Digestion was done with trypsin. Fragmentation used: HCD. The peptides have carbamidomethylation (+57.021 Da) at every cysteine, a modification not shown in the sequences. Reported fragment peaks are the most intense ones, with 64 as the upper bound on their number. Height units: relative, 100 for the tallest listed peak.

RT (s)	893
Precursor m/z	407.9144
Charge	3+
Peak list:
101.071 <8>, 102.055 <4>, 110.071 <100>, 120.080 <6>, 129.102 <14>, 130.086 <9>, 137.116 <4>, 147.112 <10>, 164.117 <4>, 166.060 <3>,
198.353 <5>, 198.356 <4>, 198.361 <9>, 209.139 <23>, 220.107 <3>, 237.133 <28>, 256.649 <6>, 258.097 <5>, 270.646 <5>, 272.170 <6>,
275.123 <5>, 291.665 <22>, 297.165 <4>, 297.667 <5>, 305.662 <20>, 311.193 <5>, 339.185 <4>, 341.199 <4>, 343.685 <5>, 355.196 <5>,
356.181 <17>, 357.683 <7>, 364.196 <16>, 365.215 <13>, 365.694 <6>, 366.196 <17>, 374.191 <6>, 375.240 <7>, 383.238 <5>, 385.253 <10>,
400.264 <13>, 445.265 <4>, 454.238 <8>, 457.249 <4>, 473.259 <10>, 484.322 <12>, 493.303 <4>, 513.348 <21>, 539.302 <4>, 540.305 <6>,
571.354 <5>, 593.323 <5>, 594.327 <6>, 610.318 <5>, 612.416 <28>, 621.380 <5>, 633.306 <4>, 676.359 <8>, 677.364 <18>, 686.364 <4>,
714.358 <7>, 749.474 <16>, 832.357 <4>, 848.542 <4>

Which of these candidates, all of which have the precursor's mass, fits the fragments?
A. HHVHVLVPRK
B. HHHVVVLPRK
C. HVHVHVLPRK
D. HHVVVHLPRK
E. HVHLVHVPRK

Which one? C, HVHVHVLPRK.

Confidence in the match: 99%
Peak annotations:
110.07,imm(H)
129.10,y1-18
130.09,y1-17
147.11,y1
209.14,a2
237.13,b2
305.66,b5^2
355.20,b6^2
356.18,b3-18
374.19,b3
375.24,y6^2
383.24,y3-17
400.26,y3
445.27,a4
473.26,b4
493.30,y8^2
513.35,y4
610.32,b5
612.42,y5
749.47,y6
848.54,y7